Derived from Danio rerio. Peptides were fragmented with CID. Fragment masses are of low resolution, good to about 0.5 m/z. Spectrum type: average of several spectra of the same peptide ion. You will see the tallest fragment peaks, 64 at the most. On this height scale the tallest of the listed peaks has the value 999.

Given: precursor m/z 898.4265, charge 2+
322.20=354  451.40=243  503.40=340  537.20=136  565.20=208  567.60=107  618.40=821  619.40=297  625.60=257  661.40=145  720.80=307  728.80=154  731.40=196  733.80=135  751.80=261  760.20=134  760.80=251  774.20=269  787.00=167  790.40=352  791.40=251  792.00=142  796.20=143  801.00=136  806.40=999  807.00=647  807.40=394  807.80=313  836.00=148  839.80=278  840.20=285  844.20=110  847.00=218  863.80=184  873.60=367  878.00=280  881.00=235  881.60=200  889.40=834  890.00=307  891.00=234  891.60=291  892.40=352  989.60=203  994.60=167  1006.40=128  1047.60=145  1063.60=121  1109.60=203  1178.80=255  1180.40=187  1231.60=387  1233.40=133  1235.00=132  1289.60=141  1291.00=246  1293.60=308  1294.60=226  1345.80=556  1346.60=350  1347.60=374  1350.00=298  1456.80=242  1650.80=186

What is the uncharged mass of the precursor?
From (m/z − 1.00728) × 2 we get 1794.838 Da.

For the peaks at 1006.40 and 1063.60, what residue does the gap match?
Gap: 57.20 | Match: glycine (G) | Residue mass: 57.02

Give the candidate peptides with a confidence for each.
IAHEGGPSGVTGDDNLEK (0.99)

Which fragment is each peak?
806.40 b9; 889.40 precursor-H2O^2+; 618.40 y5; 1345.80 y14; 1231.60 y12; 322.20 b3; 790.40 y7; 503.40 y4; 1293.60 b14; 619.40 y5 13C; 451.40 b4; 1294.60 b14 13C; 565.20 b6; 731.40 b8-H2O; 1047.60 y10; 1006.40 b11; 1063.60 b12

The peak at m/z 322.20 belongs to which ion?
The signal at m/z 322.20 corresponds to b3, namely the first 3 residues (IAH), charge 1+.

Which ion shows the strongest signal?
m/z: 806.40 | Ion: b9 | Description: the first 9 residues (IAHEGGPSG), charge 1+